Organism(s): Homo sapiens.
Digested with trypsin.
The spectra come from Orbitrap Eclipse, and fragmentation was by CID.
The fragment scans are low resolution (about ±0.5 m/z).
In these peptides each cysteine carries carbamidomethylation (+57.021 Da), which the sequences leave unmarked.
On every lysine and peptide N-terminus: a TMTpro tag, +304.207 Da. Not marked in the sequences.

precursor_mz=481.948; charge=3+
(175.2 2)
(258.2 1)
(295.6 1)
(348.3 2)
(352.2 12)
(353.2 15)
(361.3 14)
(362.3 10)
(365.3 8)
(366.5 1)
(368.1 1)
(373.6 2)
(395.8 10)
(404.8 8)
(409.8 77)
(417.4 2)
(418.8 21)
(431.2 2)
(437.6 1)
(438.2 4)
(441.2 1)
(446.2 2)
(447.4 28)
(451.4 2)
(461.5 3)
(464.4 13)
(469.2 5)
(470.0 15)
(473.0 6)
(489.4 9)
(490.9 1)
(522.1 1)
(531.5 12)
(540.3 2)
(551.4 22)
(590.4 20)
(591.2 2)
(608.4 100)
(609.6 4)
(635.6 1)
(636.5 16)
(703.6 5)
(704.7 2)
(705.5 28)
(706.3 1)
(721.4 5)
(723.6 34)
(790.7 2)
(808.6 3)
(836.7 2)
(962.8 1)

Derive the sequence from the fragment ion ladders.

The precursor, m/z 481.948 with charge state 3+, has neutral mass 1442.822 Da.

y series from the C-terminal end, starting value H2O + H+ (19.018):
y2 365.3: +346.3 = a gap (could be C(+57.02) + W, in either order)
y3 464.4: +99.1 = V
y4 551.4: +87.0 = S
y5 608.4: +57.0 = G
y6 721.4: +113.0 = L/I
y7 808.6: +87.2 = S
From the last y ion up to MH+: 635.2 = an open gap

b ions read from the N-terminal end; the starting point is a proton (1.007):
b2 489.4: +488.4 = a gap (could be A + L/I, or P + S, after taking off the terminal +304.21, in either order)
b3 636.5: +147.1 = F
b4 723.6: +87.1 = S

The steps fix [488.4]FSLGSV[346.3], where a mass stands for residues that they leave open. I and L are not distinguished.

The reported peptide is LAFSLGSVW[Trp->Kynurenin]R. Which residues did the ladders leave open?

[TMTpro]-LA weighs 488.328, for the gap of 488.4.
W[Trp->Kynurenin]R weighs 346.175, for the gap of 346.3.
Whole peptide: calculated 1442.821 Da, measured 1442.822.

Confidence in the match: 90%
Matched peaks:
348.3  y2-NH3
352.2  y6-H2O++
361.3  y6++
365.3  y2
395.8  y7-H2O++
404.8  y7++
409.8  b5-H2O++
418.8  b5++
447.4  b6++ or y3-NH3
461.5  a2
464.4  y3
489.4  b2
531.5  b8-H2O++
551.4  y4
590.4  y5-H2O
591.2  y5-H2O 13C
608.4  y5
609.6  y5 13C
636.5  b3
703.6  y6-H2O
704.7  y6-H2O 13C
705.5  b4-H2O
721.4  y6
723.6  b4
808.6  y7